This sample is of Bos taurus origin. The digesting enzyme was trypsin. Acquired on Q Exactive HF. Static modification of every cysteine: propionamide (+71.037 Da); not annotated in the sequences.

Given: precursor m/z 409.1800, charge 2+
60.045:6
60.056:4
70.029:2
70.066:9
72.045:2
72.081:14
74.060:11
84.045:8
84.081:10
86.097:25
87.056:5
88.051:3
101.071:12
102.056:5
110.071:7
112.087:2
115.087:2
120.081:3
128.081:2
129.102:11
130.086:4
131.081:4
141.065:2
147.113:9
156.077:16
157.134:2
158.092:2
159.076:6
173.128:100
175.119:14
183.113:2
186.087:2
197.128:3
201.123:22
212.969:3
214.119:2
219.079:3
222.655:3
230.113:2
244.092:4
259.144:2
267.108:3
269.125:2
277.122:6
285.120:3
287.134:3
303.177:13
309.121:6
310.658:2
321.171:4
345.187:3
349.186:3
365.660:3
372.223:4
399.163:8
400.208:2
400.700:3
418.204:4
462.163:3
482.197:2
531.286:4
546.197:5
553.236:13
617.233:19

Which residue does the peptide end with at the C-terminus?
Histidine, i.e. H.

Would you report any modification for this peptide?
Yes, list oxidation on M4.

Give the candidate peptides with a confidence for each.
SLAM(+15.99)NEH
Chance of being right: 0.99

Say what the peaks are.
60.045 a1
84.045 immonium E-H2O
86.097 immonium L/I
87.056 immonium N
102.056 immonium E
110.071 immonium H
156.077 y1
173.128 a2
183.113 b2-H2O
201.123 b2
219.079 internal AM(+15.99)
244.092 internal NE
267.108 y2-H2O
277.122 y5-CH4SO²⁺
285.120 y2
309.121 y5²⁺
365.660 y6²⁺
399.163 y3
462.163 internal AM(+15.99)NE
482.197 y4-CH4SO
546.197 y4
553.236 y5-CH4SO
617.233 y5

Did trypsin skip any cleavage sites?
Missed cleavages: none.

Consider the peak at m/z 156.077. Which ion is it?
m/z 156.077 is labelled y1, which refers to the last residue (H), charge 1+.